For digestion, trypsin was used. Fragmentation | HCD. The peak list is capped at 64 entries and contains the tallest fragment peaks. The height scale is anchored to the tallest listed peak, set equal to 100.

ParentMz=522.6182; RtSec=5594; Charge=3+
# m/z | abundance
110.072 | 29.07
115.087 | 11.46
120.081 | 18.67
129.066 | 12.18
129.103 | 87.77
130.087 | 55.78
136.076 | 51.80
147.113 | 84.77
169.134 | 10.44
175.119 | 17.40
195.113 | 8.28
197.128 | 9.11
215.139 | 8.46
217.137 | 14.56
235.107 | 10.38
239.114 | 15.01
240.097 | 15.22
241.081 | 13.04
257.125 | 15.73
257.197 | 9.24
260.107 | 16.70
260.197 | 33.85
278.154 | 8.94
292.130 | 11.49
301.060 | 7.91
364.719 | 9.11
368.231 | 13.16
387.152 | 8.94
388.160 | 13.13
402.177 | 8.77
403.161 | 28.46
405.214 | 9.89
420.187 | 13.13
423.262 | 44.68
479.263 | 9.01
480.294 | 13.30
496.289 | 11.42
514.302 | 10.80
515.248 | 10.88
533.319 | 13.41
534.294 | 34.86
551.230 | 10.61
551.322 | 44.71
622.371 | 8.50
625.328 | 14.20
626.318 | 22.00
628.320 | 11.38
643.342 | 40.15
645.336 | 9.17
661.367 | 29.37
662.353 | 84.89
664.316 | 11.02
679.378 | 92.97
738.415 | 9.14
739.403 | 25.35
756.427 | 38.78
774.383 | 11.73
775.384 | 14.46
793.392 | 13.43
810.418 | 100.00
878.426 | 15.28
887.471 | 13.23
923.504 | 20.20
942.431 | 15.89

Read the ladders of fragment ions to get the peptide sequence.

The 3+ precursor ion, m/z 522.6182, has neutral mass 1564.833 Da.

With water plus a proton (19.018) as the starting point, the y ladder from the C-terminus reads:
y1 147.113: +128.095 = K
y2 260.197: +113.084 = L/I
y3 423.262: +163.065 = Y
y4 551.322: +128.060 = Q
y5 679.378: +128.056 = Q
y6 810.418: +131.040 = M
y7 923.504: +113.086 = L/I
Between the last y ion and the whole peptide (MH+): 642.34 = an open gap

b ladder from the N-terminus, baseline proton = 1.007:
b2 257.197: +256.190 = a gap consistent with K + K
b4 514.302: +257.105 = maybe A + W, or E + Q; order not shown
b5 643.342: +129.040 = E
b6 756.427: +113.085 = L/I
b7 887.471: +131.044 = M

Reading, N- to C-terminus: {256.190}{257.105}ELMQQYLK (unresolved stretches are given as masses). L is written for L/I.

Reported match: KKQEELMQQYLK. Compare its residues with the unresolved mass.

KK accounts for the 256.190 gap (calc. 256.190).
QE accounts for the 257.105 gap (calc. 257.101).
The peptide's calculated mass is 1564.828 Da.

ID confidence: 0.99
Marked peaks: {"129.103": "b2++", "130.087": "y1-NH3+", "136.076": "imm. Y", "147.113": "y1+", "257.125": "QQ internal", "257.197": "b2+", "260.107": "MQ internal", "260.197": "y2+", "292.130": "QY internal", "368.231": "b3-NH3+", "387.152": "QEE internal", "405.214": "QYL internal", "420.187": "QQY internal", "423.262": "y3+", "496.289": "b4-H2O+", "514.302": "b4+", "515.248": "KQEE internal", "534.294": "y4-NH3+", "551.230": "MQQY internal", "551.322": "y4+", "625.328": "b5-H2O+", "626.318": "b5-NH3+", "643.342": "b5+", "662.353": "y5-NH3+", "679.378": "y5+", "738.415": "b6-H2O+", "739.403": "b6-NH3+", "756.427": "b6+", "793.392": "y6-NH3+", "810.418": "y6+", "887.471": "b7+", "923.504": "y7+"}